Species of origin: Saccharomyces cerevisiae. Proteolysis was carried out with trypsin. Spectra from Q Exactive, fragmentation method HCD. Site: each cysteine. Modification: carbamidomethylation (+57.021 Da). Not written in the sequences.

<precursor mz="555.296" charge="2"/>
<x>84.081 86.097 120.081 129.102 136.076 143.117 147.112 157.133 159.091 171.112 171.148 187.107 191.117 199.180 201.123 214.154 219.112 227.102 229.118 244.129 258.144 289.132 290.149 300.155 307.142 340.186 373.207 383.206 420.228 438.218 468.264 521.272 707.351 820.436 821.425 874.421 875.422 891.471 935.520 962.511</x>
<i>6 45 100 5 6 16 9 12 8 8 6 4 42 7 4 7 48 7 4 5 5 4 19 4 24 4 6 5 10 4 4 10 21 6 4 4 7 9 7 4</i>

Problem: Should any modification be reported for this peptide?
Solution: No, none to report.

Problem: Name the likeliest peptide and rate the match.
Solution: FAAIWTLCK
How sure: probable
Other contenders: none

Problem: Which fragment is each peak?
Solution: 84.081: imm. K-NH3, 86.097: imm. L/I, 120.081: imm. F, 129.102: y1-H2O, 147.112: y1, 159.091: imm. W, 191.117: a2, 219.112: b2, 289.132: y2-H2O, 290.149: b3, 307.142: y2, 420.228: y3, 521.272: y4, 707.351: y5, 820.436: y6, 891.471: y7, 962.511: y8

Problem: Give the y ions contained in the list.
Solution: y1, y2, y3, y4, y5, y6, y7 and y8.

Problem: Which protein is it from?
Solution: DNA-directed RNA polymerase II subunit RPB1 (RPO21, P04050), residues 135 to 143.

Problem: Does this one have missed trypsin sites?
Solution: No missed sites.

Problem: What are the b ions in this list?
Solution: b2 and b3.